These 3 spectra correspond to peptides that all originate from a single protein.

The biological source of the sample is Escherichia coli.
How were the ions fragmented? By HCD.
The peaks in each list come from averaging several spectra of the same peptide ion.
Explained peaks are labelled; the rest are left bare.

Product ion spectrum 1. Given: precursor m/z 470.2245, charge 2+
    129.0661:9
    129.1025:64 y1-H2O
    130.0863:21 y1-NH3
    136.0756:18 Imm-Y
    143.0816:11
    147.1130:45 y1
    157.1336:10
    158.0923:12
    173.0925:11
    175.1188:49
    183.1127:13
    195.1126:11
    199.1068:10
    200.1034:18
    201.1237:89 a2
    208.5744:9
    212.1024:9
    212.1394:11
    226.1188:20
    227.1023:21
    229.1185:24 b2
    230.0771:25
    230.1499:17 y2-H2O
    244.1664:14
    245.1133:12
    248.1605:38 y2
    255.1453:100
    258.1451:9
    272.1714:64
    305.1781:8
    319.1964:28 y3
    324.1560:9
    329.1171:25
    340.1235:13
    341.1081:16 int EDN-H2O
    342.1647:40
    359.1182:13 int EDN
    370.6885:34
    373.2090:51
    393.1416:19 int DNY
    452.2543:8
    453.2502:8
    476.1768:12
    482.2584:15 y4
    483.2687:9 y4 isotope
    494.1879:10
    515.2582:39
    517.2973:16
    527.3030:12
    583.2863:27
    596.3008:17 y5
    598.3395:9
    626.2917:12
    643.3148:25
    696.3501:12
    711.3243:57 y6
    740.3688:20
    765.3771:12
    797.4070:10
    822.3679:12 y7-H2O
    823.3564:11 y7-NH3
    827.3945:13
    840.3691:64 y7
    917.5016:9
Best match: VEDNYATK
Confidence in the match: 99%
Next best: none

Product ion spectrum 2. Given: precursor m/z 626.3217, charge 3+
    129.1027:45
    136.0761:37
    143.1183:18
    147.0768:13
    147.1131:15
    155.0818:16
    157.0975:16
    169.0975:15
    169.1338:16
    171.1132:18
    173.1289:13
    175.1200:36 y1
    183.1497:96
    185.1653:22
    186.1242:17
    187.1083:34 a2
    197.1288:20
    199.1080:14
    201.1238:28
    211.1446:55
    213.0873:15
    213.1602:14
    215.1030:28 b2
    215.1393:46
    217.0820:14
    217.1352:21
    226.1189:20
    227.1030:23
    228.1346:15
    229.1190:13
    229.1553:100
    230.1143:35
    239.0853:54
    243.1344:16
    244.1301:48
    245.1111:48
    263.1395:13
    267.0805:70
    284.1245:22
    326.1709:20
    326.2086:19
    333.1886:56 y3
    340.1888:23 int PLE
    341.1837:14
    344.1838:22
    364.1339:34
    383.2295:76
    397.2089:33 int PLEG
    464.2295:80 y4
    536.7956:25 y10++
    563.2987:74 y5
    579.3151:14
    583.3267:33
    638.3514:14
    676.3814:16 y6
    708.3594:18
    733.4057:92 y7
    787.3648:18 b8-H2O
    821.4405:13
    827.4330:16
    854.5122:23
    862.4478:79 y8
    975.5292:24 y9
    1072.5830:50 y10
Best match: VDTSMGLTPLEGLVMGTR
Confidence in the match: 99%
Next best: none

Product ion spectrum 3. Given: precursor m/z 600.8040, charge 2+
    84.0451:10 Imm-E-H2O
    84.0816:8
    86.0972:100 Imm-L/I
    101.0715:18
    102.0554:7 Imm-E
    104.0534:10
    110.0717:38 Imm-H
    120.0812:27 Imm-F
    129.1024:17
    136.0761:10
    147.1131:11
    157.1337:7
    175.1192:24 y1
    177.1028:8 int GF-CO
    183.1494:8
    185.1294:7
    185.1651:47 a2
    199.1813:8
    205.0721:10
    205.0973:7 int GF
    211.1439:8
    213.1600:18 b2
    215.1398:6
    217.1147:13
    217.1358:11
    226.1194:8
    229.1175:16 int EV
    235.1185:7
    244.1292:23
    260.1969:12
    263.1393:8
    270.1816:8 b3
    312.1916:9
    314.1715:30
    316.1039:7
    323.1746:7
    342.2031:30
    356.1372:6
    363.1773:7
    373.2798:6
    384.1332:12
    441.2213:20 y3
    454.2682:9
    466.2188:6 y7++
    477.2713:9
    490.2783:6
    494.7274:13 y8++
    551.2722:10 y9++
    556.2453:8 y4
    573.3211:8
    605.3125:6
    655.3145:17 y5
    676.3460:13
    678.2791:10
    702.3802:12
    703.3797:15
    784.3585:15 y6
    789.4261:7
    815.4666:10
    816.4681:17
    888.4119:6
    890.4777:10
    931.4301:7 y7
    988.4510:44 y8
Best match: VLGFEVDHER
Confidence in the match: 99%
Next best: none

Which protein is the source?
Acetate kinase (ackA, P0A6A3).

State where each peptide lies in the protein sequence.
VDTSMGLTPLEGLVMGTR (226-243), VEDNYATK (289-296), VLGFEVDHER (351-360).

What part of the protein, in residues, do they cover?
Residue count: 36 covered of 400 total (9%).